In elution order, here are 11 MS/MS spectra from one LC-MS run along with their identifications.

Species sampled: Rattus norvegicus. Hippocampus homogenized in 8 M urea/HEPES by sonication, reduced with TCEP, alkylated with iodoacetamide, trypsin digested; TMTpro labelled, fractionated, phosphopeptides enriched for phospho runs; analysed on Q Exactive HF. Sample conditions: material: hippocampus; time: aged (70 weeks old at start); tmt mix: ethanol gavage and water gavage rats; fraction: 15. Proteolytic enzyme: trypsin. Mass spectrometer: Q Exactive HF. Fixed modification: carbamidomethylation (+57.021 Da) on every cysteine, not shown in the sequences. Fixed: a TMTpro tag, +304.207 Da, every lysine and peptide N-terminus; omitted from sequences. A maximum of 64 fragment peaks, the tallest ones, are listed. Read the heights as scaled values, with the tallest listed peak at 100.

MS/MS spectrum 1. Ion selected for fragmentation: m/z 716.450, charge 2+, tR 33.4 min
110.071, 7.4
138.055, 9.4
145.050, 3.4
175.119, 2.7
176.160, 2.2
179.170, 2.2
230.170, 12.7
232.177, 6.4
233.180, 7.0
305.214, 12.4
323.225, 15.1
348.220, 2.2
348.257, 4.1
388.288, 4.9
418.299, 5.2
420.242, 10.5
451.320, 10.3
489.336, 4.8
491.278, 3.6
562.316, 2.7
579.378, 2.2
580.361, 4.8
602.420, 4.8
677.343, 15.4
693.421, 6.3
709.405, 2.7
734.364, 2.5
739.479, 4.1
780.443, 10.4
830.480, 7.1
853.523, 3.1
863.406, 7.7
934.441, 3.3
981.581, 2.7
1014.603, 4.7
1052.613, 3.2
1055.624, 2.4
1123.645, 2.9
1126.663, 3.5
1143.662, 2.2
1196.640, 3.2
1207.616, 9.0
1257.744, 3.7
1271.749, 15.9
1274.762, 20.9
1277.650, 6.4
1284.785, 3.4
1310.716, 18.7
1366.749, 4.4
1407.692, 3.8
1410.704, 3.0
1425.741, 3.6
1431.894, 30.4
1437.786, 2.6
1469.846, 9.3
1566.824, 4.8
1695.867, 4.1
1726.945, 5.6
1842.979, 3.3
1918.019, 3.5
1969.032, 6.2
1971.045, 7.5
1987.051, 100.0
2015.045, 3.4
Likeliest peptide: IALHNQK (90%)
Matched intensity: 21%
Assignments: 110.071 immonium H; 305.214 whole tag; 418.299 b1; 451.320 y1; 489.336 b2; 579.378 y2; 602.420 b3; 693.421 y3; 739.479 b4; 830.480 y4; 853.523 b5; 981.581 b6; 1014.603 y6; 1431.894 parent
Probably co-isolated: DAADGEAKAEEK (3+), giving 491.278 b2; 562.316 b3; 580.361 y2; 677.343 b4; 709.405 y3; 734.364 b5; 780.443 y4; 863.406 b6; 934.441 b7; 1366.749 b8; 1437.786 b9; 1469.846 y8; 1566.824 b10; 1695.867 b11; 1726.945 y11

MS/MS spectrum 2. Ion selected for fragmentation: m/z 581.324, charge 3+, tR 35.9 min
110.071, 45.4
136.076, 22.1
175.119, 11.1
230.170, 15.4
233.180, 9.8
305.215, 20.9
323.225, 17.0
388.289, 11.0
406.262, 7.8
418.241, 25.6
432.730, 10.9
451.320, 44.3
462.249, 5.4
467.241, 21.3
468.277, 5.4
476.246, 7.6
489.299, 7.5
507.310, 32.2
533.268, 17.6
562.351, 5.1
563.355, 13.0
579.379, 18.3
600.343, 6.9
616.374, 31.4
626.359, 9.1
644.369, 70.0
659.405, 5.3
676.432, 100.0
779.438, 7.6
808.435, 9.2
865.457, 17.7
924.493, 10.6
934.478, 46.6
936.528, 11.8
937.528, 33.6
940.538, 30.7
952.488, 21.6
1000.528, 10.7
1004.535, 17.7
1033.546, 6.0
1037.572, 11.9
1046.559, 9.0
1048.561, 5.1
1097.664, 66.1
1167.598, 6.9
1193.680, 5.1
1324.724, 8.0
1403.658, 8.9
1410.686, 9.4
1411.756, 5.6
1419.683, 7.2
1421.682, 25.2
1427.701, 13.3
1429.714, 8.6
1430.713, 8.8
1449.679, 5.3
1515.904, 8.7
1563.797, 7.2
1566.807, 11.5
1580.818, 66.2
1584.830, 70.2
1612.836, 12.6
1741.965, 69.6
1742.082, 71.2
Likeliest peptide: EDKIDDSVGR (90%)
Matched intensity: 13%; Source protein: LDL receptor related protein 1B (Lrp1b, F1M443)
Assignments: 175.119 y1; 305.215 whole tag; 406.262 a1; 418.241 y4; 533.268 y5; 1193.680 y8; 1324.724 b6; 1411.756 b7; 1741.965 parent

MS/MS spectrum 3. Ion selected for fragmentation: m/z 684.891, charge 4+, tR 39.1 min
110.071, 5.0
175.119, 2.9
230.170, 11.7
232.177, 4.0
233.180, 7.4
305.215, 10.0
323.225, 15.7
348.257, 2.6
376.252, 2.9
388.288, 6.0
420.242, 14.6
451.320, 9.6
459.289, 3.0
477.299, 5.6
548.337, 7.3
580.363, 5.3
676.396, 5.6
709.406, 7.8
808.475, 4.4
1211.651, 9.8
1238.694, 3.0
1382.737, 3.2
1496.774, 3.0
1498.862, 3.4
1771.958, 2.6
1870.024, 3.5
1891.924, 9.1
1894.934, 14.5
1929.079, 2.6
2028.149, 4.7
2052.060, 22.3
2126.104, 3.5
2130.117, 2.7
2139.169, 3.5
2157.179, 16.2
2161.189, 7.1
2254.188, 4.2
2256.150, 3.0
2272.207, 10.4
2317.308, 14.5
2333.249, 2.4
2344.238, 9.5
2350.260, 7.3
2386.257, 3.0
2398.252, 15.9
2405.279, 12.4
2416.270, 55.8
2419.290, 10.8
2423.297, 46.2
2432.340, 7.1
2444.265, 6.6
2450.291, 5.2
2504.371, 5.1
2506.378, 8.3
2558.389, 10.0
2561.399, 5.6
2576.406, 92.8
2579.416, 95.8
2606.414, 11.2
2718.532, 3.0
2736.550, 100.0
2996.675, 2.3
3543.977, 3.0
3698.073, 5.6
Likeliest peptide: DEQKEEEKVEEK (90%)
Matched intensity: 25%; Source protein: Neurofilament medium polypeptide (Nefm, P12839)
Assignments: 305.215 whole tag; 420.242 b1; 451.320 y1; 580.363 y2; 709.406 y3; 808.475 y4; 1238.694 b5; 1496.774 b7; 1498.862 y7; 1929.079 b8; 2028.149 b9; 2139.169 b10-H2O; 2157.179 b10; 2317.308 y11; 2736.550 parent

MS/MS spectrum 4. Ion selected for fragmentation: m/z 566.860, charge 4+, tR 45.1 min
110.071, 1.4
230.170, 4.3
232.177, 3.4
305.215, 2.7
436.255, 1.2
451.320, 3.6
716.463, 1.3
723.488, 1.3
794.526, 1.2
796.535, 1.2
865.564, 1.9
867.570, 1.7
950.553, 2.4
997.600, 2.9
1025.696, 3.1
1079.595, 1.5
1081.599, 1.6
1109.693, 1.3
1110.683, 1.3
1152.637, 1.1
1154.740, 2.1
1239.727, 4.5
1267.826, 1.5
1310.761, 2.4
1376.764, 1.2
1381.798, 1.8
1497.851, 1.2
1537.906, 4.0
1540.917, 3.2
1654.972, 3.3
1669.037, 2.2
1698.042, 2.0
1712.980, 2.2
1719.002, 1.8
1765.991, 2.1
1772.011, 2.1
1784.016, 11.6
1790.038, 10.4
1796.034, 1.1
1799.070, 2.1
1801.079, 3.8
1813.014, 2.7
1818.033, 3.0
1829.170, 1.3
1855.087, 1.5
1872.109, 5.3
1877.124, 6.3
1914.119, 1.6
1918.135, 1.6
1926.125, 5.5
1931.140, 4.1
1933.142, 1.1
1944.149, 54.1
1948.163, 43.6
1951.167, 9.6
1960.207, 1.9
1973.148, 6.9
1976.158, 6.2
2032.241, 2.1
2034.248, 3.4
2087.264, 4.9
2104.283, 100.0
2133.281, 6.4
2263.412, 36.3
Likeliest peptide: MKELEAAKK (90%)
Matched intensity: 7%; Source protein: Protein kinase C and casein kinase substrate in neurons protein 1 (Pacsin1, Q9Z0W5)
Assignments: 305.215 whole tag; 436.255 b1; 451.320 y1; 997.600 b3; 1025.696 y4; 1110.683 b4; 1154.740 y5; 1239.727 b5; 1267.826 y6; 1310.761 b6; 1381.798 b7; 1829.170 y8

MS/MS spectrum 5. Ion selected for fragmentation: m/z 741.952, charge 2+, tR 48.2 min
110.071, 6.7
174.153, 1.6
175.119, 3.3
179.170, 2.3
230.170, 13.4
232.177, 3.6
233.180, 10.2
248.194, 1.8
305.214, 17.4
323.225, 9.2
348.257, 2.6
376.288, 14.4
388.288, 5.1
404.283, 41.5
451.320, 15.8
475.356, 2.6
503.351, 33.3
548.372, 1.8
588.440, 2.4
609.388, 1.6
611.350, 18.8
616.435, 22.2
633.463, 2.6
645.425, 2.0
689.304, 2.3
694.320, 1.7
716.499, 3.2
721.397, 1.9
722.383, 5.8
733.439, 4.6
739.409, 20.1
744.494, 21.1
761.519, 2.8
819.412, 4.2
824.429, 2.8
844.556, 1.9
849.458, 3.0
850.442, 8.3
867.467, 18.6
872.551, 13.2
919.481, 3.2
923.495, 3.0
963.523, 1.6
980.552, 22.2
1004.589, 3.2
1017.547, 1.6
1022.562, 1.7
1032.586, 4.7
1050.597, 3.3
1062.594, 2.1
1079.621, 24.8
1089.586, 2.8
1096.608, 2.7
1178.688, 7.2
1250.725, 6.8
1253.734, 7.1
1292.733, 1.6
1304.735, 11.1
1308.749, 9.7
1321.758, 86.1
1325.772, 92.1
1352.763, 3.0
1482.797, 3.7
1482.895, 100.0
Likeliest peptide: VVLQQCK (99%)
Matched intensity: 57%; Source protein: F-box/WD repeat-containing protein 2 (Fbxw2, B2RZ17)
Assignments: 305.214 whole tag; 376.288 a1; 404.283 b1; 451.320 y1; 475.356 a2; 503.351 b2; 588.440 a3; 611.350 y2; 616.435 b3; 716.499 a4; 721.397 y3-H2O; 722.383 y3-NH3; 733.439 parent-NH3++; 739.409 y3; 744.494 b4; 844.556 a5; 849.458 y4-H2O; 850.442 y4-NH3; 867.467 y4; 872.551 b5; 963.523 y5-NH3; 980.552 y5; 1004.589 a6; 1032.586 b6; 1062.594 y6-NH3; 1079.621 y6; 1482.895 parent

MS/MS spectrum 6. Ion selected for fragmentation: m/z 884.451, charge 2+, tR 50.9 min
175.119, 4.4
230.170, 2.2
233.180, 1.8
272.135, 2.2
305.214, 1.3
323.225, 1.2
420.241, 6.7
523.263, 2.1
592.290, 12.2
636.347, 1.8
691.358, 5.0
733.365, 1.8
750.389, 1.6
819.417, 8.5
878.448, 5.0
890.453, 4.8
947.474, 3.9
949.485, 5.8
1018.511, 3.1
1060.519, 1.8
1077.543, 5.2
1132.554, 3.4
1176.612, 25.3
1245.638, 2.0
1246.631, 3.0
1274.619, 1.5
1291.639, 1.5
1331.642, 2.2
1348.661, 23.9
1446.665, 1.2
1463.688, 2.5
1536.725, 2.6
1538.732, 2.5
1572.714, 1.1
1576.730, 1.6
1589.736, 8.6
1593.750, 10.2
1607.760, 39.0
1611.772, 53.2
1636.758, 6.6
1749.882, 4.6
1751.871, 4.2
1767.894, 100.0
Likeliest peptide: DGDVQAGANLSFNR (99%)
Matched intensity: 63%
Assignments: 175.119 y1; 272.135 y2-NH3; 305.214 whole tag; 420.241 b1; 523.263 y4; 592.290 b3; 636.347 y5; 691.358 b4; 733.365 y6-NH3; 750.389 y6; 819.417 b5; 878.448 y8; 890.453 b6; 947.474 b7; 949.485 y9; 1018.511 b8; 1060.519 y10-NH3; 1077.543 y10; 1132.554 b9; 1176.612 y11; 1245.638 b10; 1246.631 b10 isotope; 1274.619 y12-NH3; 1291.639 y12; 1331.642 y13-NH3; 1348.661 y13; 1767.894 parent

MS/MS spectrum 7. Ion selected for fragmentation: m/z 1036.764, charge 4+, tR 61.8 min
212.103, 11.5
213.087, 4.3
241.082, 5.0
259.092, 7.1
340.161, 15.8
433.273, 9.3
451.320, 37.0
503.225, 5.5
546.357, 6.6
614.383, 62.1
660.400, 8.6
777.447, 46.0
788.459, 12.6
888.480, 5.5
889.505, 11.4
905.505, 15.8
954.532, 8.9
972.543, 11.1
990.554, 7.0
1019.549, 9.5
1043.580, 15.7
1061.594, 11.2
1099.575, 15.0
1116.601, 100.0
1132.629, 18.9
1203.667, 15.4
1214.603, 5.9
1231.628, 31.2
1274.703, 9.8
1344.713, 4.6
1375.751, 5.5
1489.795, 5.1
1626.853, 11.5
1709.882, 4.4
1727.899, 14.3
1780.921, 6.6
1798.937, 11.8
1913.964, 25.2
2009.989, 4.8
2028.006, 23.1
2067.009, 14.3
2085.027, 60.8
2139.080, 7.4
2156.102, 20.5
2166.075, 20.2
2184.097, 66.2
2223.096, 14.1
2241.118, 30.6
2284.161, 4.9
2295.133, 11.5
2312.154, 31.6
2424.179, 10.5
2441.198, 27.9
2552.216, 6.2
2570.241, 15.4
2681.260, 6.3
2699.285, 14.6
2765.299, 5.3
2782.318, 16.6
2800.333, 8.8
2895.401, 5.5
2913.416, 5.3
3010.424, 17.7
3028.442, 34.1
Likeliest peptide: QLNQTTAAAATNHTADNGVGAEEETLDPNQYYK (99%)
Matched intensity: 98%
Assignments: 212.103 internal PN; 213.087 internal DP; 241.082 internal EE-H2O; 259.092 internal EE; 340.161 internal PNQ; 433.273 b1; 451.320 y1; 503.225 internal PNQY; 546.357 b2; 614.383 y2; 660.400 b3; 777.447 y3; 788.459 b4; 888.480 y4-NH3; 889.505 b5; 905.505 y4; 972.543 b6-H2O; 990.554 b6; 1019.549 y5; 1043.580 b7-H2O; 1061.594 b7; 1099.575 y6-NH3; 1116.601 y6; 1132.629 b8; 1203.667 b9; 1214.603 y7-NH3; 1231.628 y7; 1274.703 b10; 1344.713 y8; 1375.751 b11; 1489.795 b12; 1626.853 b13; 1709.882 b14-H2O; 1727.899 b14; 1780.921 b15-H2O; 1798.937 b15; 1913.964 b16; 2009.989 b17-H2O; 2028.006 b17; 2067.009 b18-H2O; 2085.027 b18; 2156.102 a19; 2166.075 b19-H2O; 2184.097 b19; 2223.096 b20-H2O; 2241.118 b20; 2284.161 a21; 2295.133 b21-NH3; 2312.154 b21; 2424.179 b22-NH3; 2441.198 b22; 2552.216 b23-H2O; 2570.241 b23; 2681.260 b24-H2O; 2699.285 b24; 2782.318 b25-H2O; 2800.333 b25; 2895.401 b26-H2O; 2913.416 b26; 3010.424 b27-H2O; 3028.442 b27

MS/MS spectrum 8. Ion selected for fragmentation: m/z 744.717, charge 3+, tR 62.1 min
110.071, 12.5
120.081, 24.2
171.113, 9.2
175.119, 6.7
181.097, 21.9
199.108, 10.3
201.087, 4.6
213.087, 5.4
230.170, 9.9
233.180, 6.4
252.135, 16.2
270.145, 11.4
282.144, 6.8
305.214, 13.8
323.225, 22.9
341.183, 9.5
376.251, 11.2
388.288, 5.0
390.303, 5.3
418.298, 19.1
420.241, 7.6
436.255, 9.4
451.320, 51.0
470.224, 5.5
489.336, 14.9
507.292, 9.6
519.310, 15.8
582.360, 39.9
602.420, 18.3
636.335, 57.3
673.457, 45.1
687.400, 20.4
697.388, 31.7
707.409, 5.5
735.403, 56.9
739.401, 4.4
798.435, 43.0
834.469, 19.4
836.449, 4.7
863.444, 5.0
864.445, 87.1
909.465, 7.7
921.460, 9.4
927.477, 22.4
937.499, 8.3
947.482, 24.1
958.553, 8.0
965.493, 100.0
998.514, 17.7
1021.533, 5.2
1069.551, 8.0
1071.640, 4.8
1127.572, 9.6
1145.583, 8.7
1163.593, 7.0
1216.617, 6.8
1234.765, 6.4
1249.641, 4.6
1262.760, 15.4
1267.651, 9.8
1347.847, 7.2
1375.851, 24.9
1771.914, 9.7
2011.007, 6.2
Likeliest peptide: MAEVETPTAAETDMK (99%)
Matched intensity: 65%; Source protein: Transmembrane protein 222 (Tmem222, A0A8I6AIW6)
Assignments: 171.113 internal TP-CO; 181.097 internal TP-H2O; 199.108 internal TP; 201.087 internal AE; 252.135 internal PTA-H2O; 270.145 internal PTA; 305.214 whole tag; 341.183 internal PTAA; 436.255 b1; 451.320 y1; 470.224 internal PTAAE; 507.292 b2; 582.360 y2; 636.335 b3; 697.388 y3; 707.409 a4; 735.403 b4; 798.435 y4; 836.449 a5; 864.445 b5; 909.465 y5-H2O; 927.477 y5; 937.499 a6; 947.482 b6-H2O; 965.493 b6; 998.514 y6; 1069.551 y7; 1145.583 b8-H2O; 1163.593 b8; 1216.617 b9-H2O; 1249.641 y9-H2O; 1267.651 y9

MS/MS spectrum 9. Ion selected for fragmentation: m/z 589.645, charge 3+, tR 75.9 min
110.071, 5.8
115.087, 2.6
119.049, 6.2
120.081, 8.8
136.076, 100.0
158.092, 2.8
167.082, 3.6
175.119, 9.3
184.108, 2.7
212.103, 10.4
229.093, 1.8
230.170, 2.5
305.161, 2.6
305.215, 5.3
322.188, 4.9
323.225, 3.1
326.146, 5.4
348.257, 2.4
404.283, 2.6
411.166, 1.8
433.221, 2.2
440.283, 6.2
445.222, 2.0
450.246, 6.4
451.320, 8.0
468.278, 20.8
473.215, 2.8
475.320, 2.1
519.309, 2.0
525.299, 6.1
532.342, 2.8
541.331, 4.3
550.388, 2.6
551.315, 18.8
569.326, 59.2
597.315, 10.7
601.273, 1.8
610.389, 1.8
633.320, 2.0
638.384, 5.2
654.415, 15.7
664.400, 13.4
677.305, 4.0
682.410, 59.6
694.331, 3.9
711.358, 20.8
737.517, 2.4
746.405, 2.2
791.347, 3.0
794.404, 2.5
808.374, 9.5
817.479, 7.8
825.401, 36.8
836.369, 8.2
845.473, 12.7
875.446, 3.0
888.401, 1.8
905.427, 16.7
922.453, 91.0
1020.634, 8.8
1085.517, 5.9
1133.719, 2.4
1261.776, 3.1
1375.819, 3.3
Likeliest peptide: YTLYPNNFQFR (99%)
Matched intensity: 84%; Source protein: Beta-hexosaminidase subunit alpha (Hexa, Q641X3)
Assignments: 120.081 immonium F; 136.076 immonium Y; 158.092 y1-NH3; 175.119 y1; 184.108 internal PN-CO; 212.103 internal PN; 229.093 internal NN; 305.161 y2-NH3; 305.215 whole tag; 322.188 y2; 326.146 internal PNN; 433.221 y3-NH3; 440.283 a1; 450.246 y3; 468.278 b1; 473.215 internal PNNF; 541.331 a2; 551.315 b2-H2O; 569.326 b2; 597.315 y4; 601.273 internal PNNFQ; 654.415 a3; 664.400 b3-H2O; 682.410 b3; 694.331 y5-NH3; 711.358 y5; 808.374 y6-NH3; 817.479 a4; 825.401 y6; 845.473 b4; 905.427 y7-NH3; 922.453 y7; 1085.517 y8

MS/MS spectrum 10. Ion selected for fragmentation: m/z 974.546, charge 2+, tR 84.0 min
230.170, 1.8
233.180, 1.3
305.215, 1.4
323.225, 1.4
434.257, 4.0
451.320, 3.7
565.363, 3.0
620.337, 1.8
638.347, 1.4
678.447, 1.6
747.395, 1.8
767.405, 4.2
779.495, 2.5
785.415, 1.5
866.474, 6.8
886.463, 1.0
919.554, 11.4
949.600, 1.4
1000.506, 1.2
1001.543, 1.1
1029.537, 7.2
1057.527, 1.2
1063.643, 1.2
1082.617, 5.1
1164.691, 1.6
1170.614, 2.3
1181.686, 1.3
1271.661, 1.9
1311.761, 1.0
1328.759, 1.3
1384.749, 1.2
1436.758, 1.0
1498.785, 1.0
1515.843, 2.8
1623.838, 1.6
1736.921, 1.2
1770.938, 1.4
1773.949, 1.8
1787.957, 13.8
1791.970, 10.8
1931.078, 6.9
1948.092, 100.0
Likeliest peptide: EWFVYPGNSLK (98%)
Matched intensity: 67%
Assignments: 305.215 whole tag; 434.257 b1; 451.320 y1; 620.337 b2; 767.405 b3; 866.474 b4; 919.554 y6; 1001.543 a5; 1029.537 b5; 1082.617 y7; 1181.686 y8; 1328.759 y9; 1948.092 parent

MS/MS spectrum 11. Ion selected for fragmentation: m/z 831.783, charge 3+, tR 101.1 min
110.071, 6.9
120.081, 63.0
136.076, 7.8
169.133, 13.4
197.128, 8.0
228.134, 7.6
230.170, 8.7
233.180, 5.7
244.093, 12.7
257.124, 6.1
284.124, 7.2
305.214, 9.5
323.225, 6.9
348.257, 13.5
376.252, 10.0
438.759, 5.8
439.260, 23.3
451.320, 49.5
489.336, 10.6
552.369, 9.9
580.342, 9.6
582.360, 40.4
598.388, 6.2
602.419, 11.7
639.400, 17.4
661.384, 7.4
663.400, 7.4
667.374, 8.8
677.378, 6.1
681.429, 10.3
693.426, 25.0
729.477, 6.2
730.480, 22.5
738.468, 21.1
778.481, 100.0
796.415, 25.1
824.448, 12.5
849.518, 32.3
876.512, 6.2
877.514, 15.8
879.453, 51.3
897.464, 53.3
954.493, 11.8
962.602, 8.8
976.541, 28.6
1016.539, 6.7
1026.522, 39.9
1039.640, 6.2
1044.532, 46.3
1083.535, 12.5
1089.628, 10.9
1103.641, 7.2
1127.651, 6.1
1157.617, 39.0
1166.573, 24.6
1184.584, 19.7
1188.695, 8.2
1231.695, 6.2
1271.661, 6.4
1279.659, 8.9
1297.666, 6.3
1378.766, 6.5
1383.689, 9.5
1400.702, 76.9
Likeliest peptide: AGFSETFLNEMIAPVMK (99%)
Matched intensity: 63%; Source protein: Prenylcysteine oxidase 1 (Pcyox1, Q99ML5)
Assignments: 120.081 immonium F; 169.133 internal PV-CO; 197.128 internal PV; 228.134 internal LN; 244.093 internal NE; 305.214 whole tag; 348.257 a1; 376.252 b1; 451.320 y1; 580.342 b3; 582.360 y2; 667.374 b4; 681.429 y3; 778.481 y4; 796.415 b5; 849.518 y5; 879.453 b6-H2O; 897.464 b6; 962.602 y6; 1016.539 a7; 1026.522 b7-H2O; 1044.532 b7; 1157.617 b8; 1271.661 b9; 1400.702 b10
Probably co-isolated: VGESFEETLEETVVSTK (3+), giving 552.369 y2; 639.400 y3; 677.378 b4; 738.468 y4; 824.448 b5